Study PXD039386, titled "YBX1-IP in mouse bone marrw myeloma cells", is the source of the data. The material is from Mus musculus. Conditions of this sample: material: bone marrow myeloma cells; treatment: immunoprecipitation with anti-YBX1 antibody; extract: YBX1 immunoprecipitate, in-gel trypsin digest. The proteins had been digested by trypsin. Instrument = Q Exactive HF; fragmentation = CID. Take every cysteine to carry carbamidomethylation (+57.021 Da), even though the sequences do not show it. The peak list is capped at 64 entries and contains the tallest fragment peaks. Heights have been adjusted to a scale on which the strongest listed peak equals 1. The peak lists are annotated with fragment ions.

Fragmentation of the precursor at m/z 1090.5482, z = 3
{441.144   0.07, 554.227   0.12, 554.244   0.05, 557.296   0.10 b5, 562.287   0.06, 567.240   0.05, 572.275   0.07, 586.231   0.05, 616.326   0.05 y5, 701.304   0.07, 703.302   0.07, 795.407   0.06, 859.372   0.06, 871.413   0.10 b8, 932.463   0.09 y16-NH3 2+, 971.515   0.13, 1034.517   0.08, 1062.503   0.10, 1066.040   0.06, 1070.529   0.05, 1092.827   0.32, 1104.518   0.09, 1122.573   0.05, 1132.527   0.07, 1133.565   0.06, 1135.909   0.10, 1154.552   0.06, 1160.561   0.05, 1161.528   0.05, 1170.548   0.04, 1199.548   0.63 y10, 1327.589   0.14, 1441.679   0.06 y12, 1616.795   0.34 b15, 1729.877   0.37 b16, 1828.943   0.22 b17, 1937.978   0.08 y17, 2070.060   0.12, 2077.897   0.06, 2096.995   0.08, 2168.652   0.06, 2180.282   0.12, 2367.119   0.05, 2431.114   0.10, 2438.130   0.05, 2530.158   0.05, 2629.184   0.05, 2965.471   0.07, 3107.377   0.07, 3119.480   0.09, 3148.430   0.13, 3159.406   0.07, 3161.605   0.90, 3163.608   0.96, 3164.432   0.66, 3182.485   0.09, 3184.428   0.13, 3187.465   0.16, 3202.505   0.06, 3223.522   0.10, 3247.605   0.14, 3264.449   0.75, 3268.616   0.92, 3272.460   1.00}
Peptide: LDNTIQDAGLYQGQVLVIEPQNEDGTWPR
Certainty: 90%
Mods: none
Elemental formula: C143H221N39O49
Bond coverage: 8 of 28
Protein: Ubiquitin carboxyl-terminal hydrolase 4 (Usp4, P35123)
Location: 198-226
Organism: Mus musculus
Order not shown by the fragments: L1-I5, Q6-A8, G9-Q12, G13-V15, I18-E19, P20-D24, G25-R29